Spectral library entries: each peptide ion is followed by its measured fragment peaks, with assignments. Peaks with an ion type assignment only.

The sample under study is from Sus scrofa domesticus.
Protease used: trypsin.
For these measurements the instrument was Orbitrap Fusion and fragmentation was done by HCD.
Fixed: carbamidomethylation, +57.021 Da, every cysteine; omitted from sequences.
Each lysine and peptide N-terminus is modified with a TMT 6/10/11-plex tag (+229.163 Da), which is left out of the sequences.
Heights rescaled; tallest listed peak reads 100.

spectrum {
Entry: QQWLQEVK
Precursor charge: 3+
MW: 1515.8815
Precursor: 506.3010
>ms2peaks
101.071;6 <Imm-Q>, 159.092;62 <Imm-W>, 230.170;73 <tag ion>, 240.097;4 <int. QE-18>, 258.108;5 <int. QE>,
330.234;6 <a1>, 357.720;5 <y4-18^2+>, 358.228;37 <b1>, 376.275;65 <y1>, 458.295;12 <a2>,
475.344;41 <y2>, 486.287;100 <b2>, 586.376;4 <y3-18>, 604.385;24 <y3>, 644.371;22 <a3>,
672.365;44 <b3>, 715.418;17 <y4-17>, 732.443;22 <y4>, 785.448;9 <b4>
}
P(correct): 0.99

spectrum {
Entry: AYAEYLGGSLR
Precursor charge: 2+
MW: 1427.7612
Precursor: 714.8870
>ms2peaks
136.076;15 <Imm-Y>, 158.092;7 <y1-17>, 175.119;25 <y1>, 230.170;100 <tag ion>, 273.212;11 <a1>,
288.203;4 <y2>, 301.207;14 <b1>, 464.271;5 <b2>, 489.274;4 <y5>, 535.306;4 <b3>,
664.351;15 <b4>, 765.424;7 <y7>, 827.413;11 <b5>, 940.493;5 <b6>, 965.505;7 <y9>,
1054.538;4 <b8>, 1128.568;10 <y10>
}
P(correct): 0.99

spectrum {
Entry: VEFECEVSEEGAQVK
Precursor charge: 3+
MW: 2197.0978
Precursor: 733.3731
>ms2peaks
101.071;5 <Imm-Q>, 102.055;16 <Imm-E>, 120.081;6 <Imm-F>, 133.043;9 <Imm-C(cam)>, 187.071;4 <int. EG>,
189.086;9 <int. SE-28>, 199.071;16 <int. SE-18>, 200.102;5 <int. AQ>, 217.081;17 <int. SE>, 230.170;40 <tag ion>,
241.081;6 <int. EE-18>, 257.124;5 <int. GAQ>, 259.092;5 <int. EE>, 272.070;3 <int. EC-18>, 290.080;13 <int. EC>,
301.244;4 <a1>, 328.113;4 <int. SEE-18>, 329.238;15 <b1>, 346.123;5 <int. SEE>, 376.275;100 <y1>,
458.281;27 <b2>, 475.344;58 <y2>, 586.377;13 <y3-17>, 603.403;33 <y3>, 605.349;26 <b3>,
674.439;14 <y4>, 731.461;38 <y5>, 842.497;4 <y6-18>, 860.503;12 <y6>, 866.426;10 <a5>,
894.422;31 <b5>, 989.545;4 <y7>, 995.471;13 <a6>, 1023.465;66 <b6>, 1076.573;9 <y8>,
1094.545;5 <a7>, 1122.532;19 <b7>
}
P(correct): 0.99

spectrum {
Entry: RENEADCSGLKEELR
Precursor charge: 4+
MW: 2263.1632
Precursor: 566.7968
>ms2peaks
102.055;11 <Imm-E>, 133.043;7 <Imm-C(cam)>, 158.092;11 <y1-17>, 175.119;66 <y1>, 230.170;100 <tag ion>,
288.203;29 <y2>, 417.245;9 <y3>, 472.736;46 <b6^2+>, 537.329;11 <y7^2+>, 552.751;7 <b7^2+>,
573.635;11 <b11^3+>, 580.846;17 <y8^2+>, 624.777;11 <b9^2+>, 659.668;14 <b13^3+>, 660.861;24 <y9^2+>,
718.376;14 <y10^2+>, 741.371;8 <b4-17>, 753.891;8 <y11^2+>
}
P(correct): 0.99

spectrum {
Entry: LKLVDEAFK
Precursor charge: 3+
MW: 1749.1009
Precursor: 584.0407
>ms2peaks
120.081;30 <Imm-F>, 230.170;100 <tag ion>, 315.259;9 <a1>, 343.254;12 <b1>, 350.759;19 <b2^2+>,
376.275;66 <y1>, 407.302;21 <b3^2+>, 456.835;10 <b4^2+>, 514.349;37 <b5^2+>, 523.344;12 <y2>,
578.870;12 <b6^2+>, 594.380;11 <y3>, 614.388;7 <b7^2+>, 704.434;5 <y8^2+>, 723.421;18 <y4>,
838.450;17 <y5>, 937.515;7 <y6>, 1027.687;5 <b5>, 1050.600;6 <y7>
}
P(correct): 0.99

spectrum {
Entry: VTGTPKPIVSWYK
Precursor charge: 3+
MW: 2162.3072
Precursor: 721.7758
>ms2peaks
136.076;7 <Imm-Y>, 230.170;100 <tag ion>, 301.244;13 <a1>, 329.239;13 <b1>, 376.276;48 <y1>,
459.313;6 <a3>, 487.310;6 <b3>, 521.837;24 <b6^2+>, 539.340;13 <y2>, 588.356;13 <b4>,
626.906;12 <b8^2+>, 676.441;7 <b9^2+>, 676.941;7 <b9^2+ isotope>, 719.959;5 <b10^2+>, 725.423;7 <y3>,
788.486;11 <y9^2+>, 812.451;22 <y4>, 918.045;9 <y12^2+>, 1121.656;17 <y7>
}
P(correct): 0.99